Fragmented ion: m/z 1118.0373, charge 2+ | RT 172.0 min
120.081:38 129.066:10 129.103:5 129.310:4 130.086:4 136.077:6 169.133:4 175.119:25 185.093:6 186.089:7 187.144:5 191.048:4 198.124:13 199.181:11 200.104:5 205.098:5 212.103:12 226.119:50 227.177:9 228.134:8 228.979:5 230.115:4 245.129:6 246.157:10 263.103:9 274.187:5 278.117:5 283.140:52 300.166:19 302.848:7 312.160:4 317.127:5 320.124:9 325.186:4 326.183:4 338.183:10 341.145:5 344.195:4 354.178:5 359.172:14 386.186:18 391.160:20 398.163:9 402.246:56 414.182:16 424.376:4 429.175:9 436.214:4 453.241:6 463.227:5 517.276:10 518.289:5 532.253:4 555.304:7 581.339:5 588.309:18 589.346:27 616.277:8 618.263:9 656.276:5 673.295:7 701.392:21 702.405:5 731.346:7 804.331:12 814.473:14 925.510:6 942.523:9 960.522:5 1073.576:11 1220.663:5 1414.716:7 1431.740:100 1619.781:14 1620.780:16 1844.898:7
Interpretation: AGFDPQGMPNFMQILADQVR, high, 99%
Modified residues: none | Share of listed intensity explained: 71% | Backbone bonds with an ion: 14 of 19
What each peak is:
120.081 Imm-F
129.066 b2
175.119 y1
186.089 internal QG
198.124 internal PQ-CO
199.181 internal IL-CO
205.098 internal GF
212.103 internal PN
226.119 internal PQ
227.177 internal IL
228.134 internal QV
263.103 internal FD
274.187 y2
283.140 internal PQG
317.127 internal QGM
320.124 internal GFD
341.145 internal DPQ
359.172 internal PNF
391.160 b4
402.246 y3
414.182 internal PQGM
517.276 y4
588.309 y5
616.277 b6
656.276 b7-NH3
673.295 b7
701.392 y6
804.331 b8
814.473 y7
925.510 y8-NH3
942.523 y8
1073.576 y9
1414.716 y12-NH3
1431.740 y12
1619.781 y14
1620.780 y14 isotope
1844.898 y16

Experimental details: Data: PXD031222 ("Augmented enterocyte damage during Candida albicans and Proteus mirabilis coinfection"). Species in the dataset: Candida albicans and Proteus mirabilis HI4320. Experimental condition: strain: HI4320; medium: KBM cell culture medium; treatment: none (unconditioned medium); time: 5 h. Enzymatic digestion was performed using trypsin. Acquisition instrument: Q Exactive HF.